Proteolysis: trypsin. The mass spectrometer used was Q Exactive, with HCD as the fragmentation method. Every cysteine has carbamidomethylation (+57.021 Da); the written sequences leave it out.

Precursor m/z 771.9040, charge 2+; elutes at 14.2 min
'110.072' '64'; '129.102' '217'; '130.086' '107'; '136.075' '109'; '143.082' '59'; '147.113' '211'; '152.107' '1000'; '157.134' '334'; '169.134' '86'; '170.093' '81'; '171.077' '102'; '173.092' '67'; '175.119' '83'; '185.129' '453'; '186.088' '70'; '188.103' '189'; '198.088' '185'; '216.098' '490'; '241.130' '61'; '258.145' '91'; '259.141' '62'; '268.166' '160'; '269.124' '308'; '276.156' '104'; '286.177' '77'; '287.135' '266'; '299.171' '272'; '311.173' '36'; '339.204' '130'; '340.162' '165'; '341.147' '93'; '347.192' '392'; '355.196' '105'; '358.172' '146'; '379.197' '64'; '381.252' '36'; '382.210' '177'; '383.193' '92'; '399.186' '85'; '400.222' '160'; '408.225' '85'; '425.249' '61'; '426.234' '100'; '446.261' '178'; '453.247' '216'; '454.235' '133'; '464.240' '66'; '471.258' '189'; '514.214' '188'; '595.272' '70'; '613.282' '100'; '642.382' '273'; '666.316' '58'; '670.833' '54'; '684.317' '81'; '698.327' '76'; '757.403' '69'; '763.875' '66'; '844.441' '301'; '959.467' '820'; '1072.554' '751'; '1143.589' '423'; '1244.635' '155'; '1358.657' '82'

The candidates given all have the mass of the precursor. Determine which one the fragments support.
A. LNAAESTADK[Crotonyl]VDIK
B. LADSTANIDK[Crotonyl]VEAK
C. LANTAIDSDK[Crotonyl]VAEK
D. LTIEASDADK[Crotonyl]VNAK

Option: C; peptide: LANTAIDSDK[Crotonyl]VAEK.

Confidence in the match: almost certain
Peak annotations: 129.102 = y1-H2O, 130.086 = y1-NH3, 147.113 = y1, 157.134 = a2, 173.092 = int TA, 185.129 = b2, 186.088 = int AN, 188.103 = int NT-CO, 198.088 = int NT-H2O, 216.098 = int NT, 258.145 = y2-H2O, 268.166 = int TAI-H2O, 269.124 = int ANT-H2O, 276.156 = y2, 286.177 = int TAI, 287.135 = int ANT, 299.171 = b3, 347.192 = y3, 358.172 = int ANTA, 382.210 = b4-H2O, 383.193 = b4-NH3, 399.186 = int SDK[Crotonyl], 400.222 = b4, 446.261 = y4, 453.247 = b5-H2O, 454.235 = b5-NH3, 471.258 = b5, 514.214 = int DSDK[Crotonyl], 642.382 = y5, 670.833 = y12-H2O++, 757.403 = y6, 844.441 = y7, 959.467 = y8, 1072.554 = y9, 1143.589 = y10, 1244.635 = y11